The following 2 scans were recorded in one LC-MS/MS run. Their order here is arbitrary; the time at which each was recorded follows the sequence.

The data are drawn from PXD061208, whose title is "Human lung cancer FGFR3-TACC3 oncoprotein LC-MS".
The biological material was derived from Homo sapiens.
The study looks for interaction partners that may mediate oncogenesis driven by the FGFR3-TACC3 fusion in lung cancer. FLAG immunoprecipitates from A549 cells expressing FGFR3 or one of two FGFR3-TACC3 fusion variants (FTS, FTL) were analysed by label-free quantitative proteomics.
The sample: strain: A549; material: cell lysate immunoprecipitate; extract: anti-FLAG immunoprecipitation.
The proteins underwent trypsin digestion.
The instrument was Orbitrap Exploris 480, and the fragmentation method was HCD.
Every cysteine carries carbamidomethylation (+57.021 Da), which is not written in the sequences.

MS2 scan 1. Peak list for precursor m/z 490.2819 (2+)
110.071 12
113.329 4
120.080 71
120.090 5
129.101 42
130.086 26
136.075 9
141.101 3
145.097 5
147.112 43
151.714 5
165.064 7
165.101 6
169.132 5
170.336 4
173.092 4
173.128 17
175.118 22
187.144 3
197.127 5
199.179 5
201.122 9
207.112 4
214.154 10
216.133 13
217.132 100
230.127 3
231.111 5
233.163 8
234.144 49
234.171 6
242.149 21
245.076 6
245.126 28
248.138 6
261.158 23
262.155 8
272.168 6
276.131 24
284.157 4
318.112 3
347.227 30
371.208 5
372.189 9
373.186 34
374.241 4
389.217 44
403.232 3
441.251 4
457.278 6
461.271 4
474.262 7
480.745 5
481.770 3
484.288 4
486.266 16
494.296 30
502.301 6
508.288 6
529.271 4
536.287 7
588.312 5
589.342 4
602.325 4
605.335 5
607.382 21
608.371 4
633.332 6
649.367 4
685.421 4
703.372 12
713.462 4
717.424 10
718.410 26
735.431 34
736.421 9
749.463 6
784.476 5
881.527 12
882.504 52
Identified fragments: {"y1 +K": 147.11, "y2 +S": 234.14, "y3 +L": 347.23, "y4 +F": 494.30, "y5 +L": 607.38, "y6 +Q": 735.43, "y7 +F": 882.50, "b2 +PF": 245.13, "b3 +Q": 373.19, "b4 +L": 486.27, "b5 +F": 633.33, "y1-H2O": 129.10, "y1-NH3": 130.09, "y2-H2O": 216.13, "y6-H2O": 717.42, "y6-NH3": 718.41, "a2": 217.13, "parent-NH3^2": 481.77, "internal LS-CO": 173.13, "internal LS": 201.12, "internal QL-CO": 214.15, "internal LF-CO": 233.16, "internal QL": 242.15, "internal FQ-CO": 248.14, "internal LF": 261.16, "internal FQ": 276.13, "internal LFL": 374.24, "internal FQL": 389.22, "internal LFLS": 461.27, "internal QLFL": 502.30, "internal FQLF": 536.29, "immonium F": 120.08}
First choice: PFQLFLSK, very high, 99%
RT (min): 49.0

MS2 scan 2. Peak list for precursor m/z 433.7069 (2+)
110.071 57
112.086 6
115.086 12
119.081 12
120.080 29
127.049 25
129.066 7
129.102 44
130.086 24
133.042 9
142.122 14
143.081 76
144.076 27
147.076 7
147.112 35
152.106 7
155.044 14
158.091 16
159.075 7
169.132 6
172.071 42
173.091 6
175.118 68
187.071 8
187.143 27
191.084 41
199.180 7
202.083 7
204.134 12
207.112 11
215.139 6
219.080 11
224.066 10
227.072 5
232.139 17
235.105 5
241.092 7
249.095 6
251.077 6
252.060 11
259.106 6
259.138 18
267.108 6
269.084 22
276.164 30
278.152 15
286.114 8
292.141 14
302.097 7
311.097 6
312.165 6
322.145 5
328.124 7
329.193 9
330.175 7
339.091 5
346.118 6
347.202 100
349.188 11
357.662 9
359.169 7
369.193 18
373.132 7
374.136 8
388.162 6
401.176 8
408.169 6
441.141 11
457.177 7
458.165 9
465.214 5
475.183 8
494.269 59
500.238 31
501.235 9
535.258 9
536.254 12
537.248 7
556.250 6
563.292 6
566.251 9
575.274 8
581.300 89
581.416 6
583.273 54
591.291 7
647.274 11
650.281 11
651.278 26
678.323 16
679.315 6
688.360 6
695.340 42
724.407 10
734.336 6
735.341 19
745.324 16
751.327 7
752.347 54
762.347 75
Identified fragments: {"y1 +R": 175.12, "y2 +T": 276.16, "y3 +A": 347.20, "y4 +F": 494.27, "y5 +S": 581.30, "y6 +N": 695.34, "b2 +NG": 172.07, "b3 +N": 286.11, "y1-NH3": 158.09, "y2-NH3": 259.14, "y3-H2O": 329.19, "y3-NH3": 330.18, "y5-H2O": 563.29, "y6-NH3": 678.32, "y7-NH3": 735.34, "b2-NH3": 155.04, "b3-NH3": 269.08, "a2": 144.08, "immonium R-NH3": 112.09, "immonium F": 120.08}
First choice: NGNSFATR, very high, 99%
RT (min): 18.0